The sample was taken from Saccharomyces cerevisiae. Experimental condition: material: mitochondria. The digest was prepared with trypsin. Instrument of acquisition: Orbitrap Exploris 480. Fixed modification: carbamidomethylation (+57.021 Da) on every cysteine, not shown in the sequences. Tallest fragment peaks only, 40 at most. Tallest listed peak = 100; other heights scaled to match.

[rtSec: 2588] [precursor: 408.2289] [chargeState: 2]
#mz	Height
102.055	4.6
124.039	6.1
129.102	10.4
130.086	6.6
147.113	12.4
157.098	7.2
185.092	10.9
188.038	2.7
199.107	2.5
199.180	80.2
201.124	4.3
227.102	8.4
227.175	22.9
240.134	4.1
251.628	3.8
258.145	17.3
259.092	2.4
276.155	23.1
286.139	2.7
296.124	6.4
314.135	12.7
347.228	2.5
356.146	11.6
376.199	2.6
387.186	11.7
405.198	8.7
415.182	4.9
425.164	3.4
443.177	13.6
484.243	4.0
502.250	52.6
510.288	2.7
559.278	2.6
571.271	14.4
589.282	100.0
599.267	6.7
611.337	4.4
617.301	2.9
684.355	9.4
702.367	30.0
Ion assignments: immonium E (102.055), y1-H2O (129.102), y1-NH3 (130.086), y1 (147.113), internal-SP-CO (157.098), internal-SP (185.092), internal-PE-CO (199.107), a2 (199.180), internal-LS (201.124), internal-PE (227.102), b2 (227.175), y4^2 (251.628), y2-H2O (258.145), internal-EE (259.092), y2 (276.155), y5-H2O^2 (286.139), internal-SPE-H2O (296.124), internal-SPE (314.135), internal-PEE (356.146), y3-H2O (387.186), y3 (405.198), internal-SPEE (443.177), y4-H2O (484.243), y4 (502.250), y5-H2O (571.271), y5 (589.282), y6-H2O (684.355), y6 (702.367)
Putative IDs:
* LLSPEEK - 99%
PTMs: none; Elemental formula: C36H62N8O13; Share of listed intensity explained: 92%; Backbone bonds with an ion: 6 of 6; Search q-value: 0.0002; Measured neutral mass: 814.443 Da; Stretches of unproven order: none